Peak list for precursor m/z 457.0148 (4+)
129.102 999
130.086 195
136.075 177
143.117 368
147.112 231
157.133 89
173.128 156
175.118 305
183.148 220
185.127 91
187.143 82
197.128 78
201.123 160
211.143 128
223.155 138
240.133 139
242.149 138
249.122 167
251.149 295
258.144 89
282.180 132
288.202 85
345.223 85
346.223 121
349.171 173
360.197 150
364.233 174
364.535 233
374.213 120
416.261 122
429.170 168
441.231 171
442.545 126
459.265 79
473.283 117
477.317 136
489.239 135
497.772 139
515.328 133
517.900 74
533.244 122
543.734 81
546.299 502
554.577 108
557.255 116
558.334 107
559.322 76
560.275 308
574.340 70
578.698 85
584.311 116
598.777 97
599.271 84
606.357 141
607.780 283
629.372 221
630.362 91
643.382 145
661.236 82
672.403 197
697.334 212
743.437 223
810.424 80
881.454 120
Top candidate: HLLLEKPIALHADQAR
Conf.: almost certain
Mods: none | Molecular formula: C82H137N25O22 | Calculated mass: 1824.0370 Da | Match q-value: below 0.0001 | Order not fixed by the main ion series: H1-L2, Q14-A15
Peak labels: 175.118 (y1), 223.155 (a2), 251.149 (b2), 282.180 (PIA internal), 346.223 (b3-H2O), 349.171 (y6²⁺), 364.233 (b3), 364.535 (y10³⁺), 374.213 (y3), 441.231 (y8²⁺), 477.317 (b4), 489.239 (y4), 497.772 (y9²⁺), 546.299 (y10²⁺), 560.275 (y5), 606.357 (b5), 697.334 (y6), 810.424 (y7), 881.454 (y8)

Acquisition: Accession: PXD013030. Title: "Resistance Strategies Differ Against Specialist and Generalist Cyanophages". Sample conditions: organism: Synechococcus; treatment: cyanophage infection. Proteins were digested with trypsin. Mass spectrometer: Q Exactive. Fragmentation method: HCD.